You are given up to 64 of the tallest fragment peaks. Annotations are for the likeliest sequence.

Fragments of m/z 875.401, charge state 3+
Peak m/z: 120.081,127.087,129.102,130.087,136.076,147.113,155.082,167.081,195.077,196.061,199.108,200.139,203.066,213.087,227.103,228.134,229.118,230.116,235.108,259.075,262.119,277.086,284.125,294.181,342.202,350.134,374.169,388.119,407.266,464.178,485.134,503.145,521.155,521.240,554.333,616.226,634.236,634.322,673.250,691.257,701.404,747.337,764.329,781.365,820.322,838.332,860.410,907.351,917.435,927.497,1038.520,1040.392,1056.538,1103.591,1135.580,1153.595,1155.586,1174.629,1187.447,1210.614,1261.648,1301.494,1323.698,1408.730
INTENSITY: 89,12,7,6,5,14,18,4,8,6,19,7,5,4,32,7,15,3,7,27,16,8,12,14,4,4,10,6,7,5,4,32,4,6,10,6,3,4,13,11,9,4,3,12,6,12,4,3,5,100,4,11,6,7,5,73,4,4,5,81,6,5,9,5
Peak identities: y1 +K at 147.113, y2 +F at 294.181, y3 +L at 407.266, y4 +F at 554.333, y5 +F at 701.404, y7 +PE at 927.497, y8 +E at 1056.538, y9 +P at 1153.595, y10 +G at 1210.614, y11 +L at 1323.698, b2 +EM[Oxidation] at 277.086, b4 +ED at 521.155, b5 +L at 634.236, b6 +G at 691.257, b7 +F at 838.332, b9 +SD at 1040.392, b10 +F at 1187.447, b11 +N at 1301.494, y1-H2O at 129.102, y1-NH3 at 130.087, y8-H2O at 1038.520, y9-H2O at 1135.580, b2-CH4SO at 213.087, b2-H2O at 259.075, b3-H2O at 388.119, b4-H2O at 503.145, b5-H2O at 616.226, b6-H2O at 673.250, b7-H2O at 820.322, b8-H2O at 907.351, GP-CO internal at 127.087, GP internal at 155.082, PE-CO internal at 199.108, NL-CO internal at 200.139, SD internal at 203.066, PE internal at 227.103, NL internal at 228.134, DL internal at 229.118, FS internal at 235.108, FN internal at 262.119, GPE internal at 284.125, FSD internal at 350.134, PEF internal at 374.169, SDFN internal at 464.178, PEFF internal at 521.240, PEFFL internal at 634.322, PEPEFF internal at 747.337, imm F at 120.081
Rank 1: EM[Oxidation]EDLGFSDFNLGPEPEFFLFK 0.99
Elemental formula: C123H170N24O38S; Calculated mass: 2623.1829 Da; Precursor neutral mass: 2623.181 Da; Order taken from the database: E1-M2, E3-D4, S8-D9, P16-E17

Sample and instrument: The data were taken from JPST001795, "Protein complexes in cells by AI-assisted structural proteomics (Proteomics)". Species of origin: Bacillus subtilis subsp. subtilis str. 168. Sample details: strain: 168. Cleaved with trypsin. The peptides were measured on Q Exactive.